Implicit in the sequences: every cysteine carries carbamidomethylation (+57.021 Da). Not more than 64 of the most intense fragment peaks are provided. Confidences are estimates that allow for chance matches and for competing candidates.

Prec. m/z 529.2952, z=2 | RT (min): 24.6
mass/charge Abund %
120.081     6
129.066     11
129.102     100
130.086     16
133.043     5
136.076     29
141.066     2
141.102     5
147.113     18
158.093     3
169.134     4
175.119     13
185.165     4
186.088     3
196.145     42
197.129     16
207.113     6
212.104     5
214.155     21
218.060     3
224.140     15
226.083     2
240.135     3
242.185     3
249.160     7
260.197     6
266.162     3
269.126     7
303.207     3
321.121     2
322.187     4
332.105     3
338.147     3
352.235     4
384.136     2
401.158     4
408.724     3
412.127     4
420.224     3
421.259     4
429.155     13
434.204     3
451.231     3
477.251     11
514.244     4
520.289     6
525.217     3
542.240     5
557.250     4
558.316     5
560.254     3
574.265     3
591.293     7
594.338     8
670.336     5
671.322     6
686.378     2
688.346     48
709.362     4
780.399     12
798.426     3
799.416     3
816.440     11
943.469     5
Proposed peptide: QIKPNGCLK [99%]
Chemical formula: C45H80N14O13S
Matched intensity: 56%
Bonds covered: 7 of 8
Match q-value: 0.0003
Measured neutral mass: 1056.576 Da
Explained peaks: 129.102 y1-H2O; 130.086 y1-NH3; 133.043 Imm-C(cam); 147.113 y1; 214.155 a2; 224.140 b2-H2O; 242.185 y2-H2O; 260.197 y2; 269.126 internal-PNG; 332.105 internal-NGC; 352.235 b3-H2O; 408.724 y7++; 420.224 y3; 429.155 internal-PNGC; 477.251 y4; 520.289 precursor-H2O++; 542.240 internal-PNGCL; 574.265 y5-NH3; 591.293 y5; 671.322 y6-NH3; 688.346 y6; 799.416 y7-NH3; 816.440 y7

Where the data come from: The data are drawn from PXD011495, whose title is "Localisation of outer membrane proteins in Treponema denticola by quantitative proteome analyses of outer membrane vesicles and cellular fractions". The origin of the sample is Treponema denticola ATCC 35405. Experimental condition: strain: ATCC 35405. The proteins underwent trypsin digestion. Tandem mass spectra were obtained on Q Exactive.